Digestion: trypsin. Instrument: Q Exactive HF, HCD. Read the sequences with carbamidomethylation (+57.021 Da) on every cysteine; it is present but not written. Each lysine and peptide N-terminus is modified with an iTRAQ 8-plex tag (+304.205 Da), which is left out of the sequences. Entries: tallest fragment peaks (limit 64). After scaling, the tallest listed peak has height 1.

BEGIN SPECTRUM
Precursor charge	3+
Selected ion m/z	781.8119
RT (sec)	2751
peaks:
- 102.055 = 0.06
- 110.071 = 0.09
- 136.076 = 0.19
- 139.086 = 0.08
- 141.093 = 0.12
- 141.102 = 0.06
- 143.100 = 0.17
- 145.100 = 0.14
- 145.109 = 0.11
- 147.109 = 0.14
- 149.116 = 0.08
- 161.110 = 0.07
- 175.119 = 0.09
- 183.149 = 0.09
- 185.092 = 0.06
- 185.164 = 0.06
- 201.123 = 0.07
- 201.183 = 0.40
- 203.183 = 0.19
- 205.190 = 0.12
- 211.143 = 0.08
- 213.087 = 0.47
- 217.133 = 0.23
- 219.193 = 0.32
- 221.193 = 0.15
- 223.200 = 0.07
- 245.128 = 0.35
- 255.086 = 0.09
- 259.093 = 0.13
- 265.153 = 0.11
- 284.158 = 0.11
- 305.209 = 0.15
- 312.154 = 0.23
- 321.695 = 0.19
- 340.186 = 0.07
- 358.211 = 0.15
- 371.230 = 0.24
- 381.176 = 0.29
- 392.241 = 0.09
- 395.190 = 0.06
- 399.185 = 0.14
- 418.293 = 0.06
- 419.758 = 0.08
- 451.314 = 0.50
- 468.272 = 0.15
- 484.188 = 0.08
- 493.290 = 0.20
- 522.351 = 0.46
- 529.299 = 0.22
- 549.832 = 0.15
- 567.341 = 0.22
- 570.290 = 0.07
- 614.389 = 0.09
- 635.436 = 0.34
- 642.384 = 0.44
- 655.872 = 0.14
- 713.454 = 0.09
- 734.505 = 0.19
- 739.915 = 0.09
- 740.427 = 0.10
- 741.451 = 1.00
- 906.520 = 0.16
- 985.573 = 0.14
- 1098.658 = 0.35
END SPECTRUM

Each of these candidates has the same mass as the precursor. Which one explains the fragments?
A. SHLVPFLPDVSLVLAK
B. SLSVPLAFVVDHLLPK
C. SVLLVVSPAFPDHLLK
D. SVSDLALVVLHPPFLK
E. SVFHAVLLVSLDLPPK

The answer is A, SHLVPFLPDVSLVLAK.

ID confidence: secure, 99%
What each peak is:
imm H 110.071
int. LP-CO 183.149
int. PD-CO 185.092
int. SL 201.123
int. LP 211.143
int. PD 213.087
int. PF-CO 217.133
int. PF 245.128
b2^2 265.153
cleaved tag 305.209
int. PDV 312.154
b3^2 321.695
int. PFL 358.211
b4^2 371.230
b1 392.241
int. PDVS 399.185
b5^2 419.758
y1 451.314
b6^2 493.290
y2 522.351
b2 529.299
b7^2 549.832
int. PFLPD 570.290
a3 614.389
y3 635.436
b3 642.384
b9^2 655.872
a4 713.454
y4 734.505
b11-H2O^2 739.915
b4 741.451
b6 985.573
b7 1098.658